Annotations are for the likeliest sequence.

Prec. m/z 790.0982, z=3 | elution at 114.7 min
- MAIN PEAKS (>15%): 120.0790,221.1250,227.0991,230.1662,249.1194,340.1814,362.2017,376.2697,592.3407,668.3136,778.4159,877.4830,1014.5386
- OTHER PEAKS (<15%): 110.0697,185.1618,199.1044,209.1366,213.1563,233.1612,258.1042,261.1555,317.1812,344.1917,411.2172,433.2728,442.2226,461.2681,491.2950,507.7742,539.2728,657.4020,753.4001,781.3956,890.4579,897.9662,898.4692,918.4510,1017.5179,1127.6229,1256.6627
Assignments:
249.1194  b(2)
221.1250  a(2)
778.4159  y(4)
362.2017  b(3)
376.2697  y(1)
877.4830  y(5)
227.0991  int PE
592.3407  y(3)
1014.5386  y(6)
340.1814  int IPE
230.1662  intact tag
120.0790  imm(F)
668.3136  int PELAQE
185.1618  int LV-28
213.1563  int LV
491.2950  y(2)
110.0697  imm(H)
199.1044  int PE-28
461.2681  b(4)
898.4692  y(13)^2 iso1
411.2172  int PELA
1127.6229  y(7)
344.1917  b(3)-18
897.9662  y(13)^2
433.2728  a(4)
539.2728  int PELAQ
507.7742  y(6)^2
261.1555  int FL
1256.6627  y(8)
258.1042  int QE
233.1612  int FL-28
442.2226  int ELAQ
Proposed sequence: TFLVIPELAQELHVWTDK(tmt) (99%)
Mods: a TMT 6/10/11-plex tag on K18
Precursor mass error: -13.2 ppm
Intensity explained: 92%
Bonds covered: 12 of 17
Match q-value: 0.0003
Source protein: Cytosolic purine 5'-nucleotidase (Nt5c2, Q3V1L4)
Residues: 368-385
Neutral mass: 2367.273 Da
Residues the ladder does not order: T1-F2, P6-Q10

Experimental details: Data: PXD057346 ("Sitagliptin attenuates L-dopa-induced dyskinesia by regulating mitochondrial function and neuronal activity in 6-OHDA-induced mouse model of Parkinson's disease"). The sample is from Mus musculus. Conditions of this sample: run type: fraction series; material: striatum; mixed conditions: vehicle + L-dopa and sitagliptin + L-dopa; fraction: fraction 09. Digested with trypsin. The spectra come from Orbitrap Exploris 240, and fragmentation was by HCD.